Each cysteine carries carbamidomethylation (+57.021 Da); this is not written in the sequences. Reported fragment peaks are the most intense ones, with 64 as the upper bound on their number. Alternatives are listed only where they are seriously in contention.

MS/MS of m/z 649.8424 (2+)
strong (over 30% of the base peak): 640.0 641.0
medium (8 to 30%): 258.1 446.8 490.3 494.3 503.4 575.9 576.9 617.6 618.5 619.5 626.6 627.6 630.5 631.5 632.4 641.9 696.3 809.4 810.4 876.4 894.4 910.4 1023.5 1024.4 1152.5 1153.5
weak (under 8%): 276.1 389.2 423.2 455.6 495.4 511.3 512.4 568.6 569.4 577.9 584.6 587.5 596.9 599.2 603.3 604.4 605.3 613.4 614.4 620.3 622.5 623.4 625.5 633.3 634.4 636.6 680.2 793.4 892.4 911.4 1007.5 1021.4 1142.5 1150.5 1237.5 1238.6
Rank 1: RHEAW[+15.9949]ITLEK
Confidence in the match: more likely than not, 75%
Also possible: other, less likely, 25%
Observed mass: 1297.670 Da
Explained peaks: 389.2 = y3; 490.3 = y4; 603.3 = y5; 876.4 = y7; 1142.5 = y9; 423.2 = b3; 494.3 = b4; 696.3 = b5; 809.4 = b6; 910.4 = b7; 1023.5 = b8; 1152.5 = b9; 576.9 = b9++; 258.1 = y2-H2O; 892.4 = b7-H2O; 503.4 = y8++ or b8-H2O++; 810.4 = b6 13C; 911.4 = b7 13C; 1024.4 = b8 13C; 1153.5 = b9 13C

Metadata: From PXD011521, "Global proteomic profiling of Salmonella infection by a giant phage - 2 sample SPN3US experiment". Enzyme used for proteolysis: trypsin. MS instrument: LTQ Orbitrap Velos. Low-resolution MS/MS; allow 0.5 m/z on fragment masses.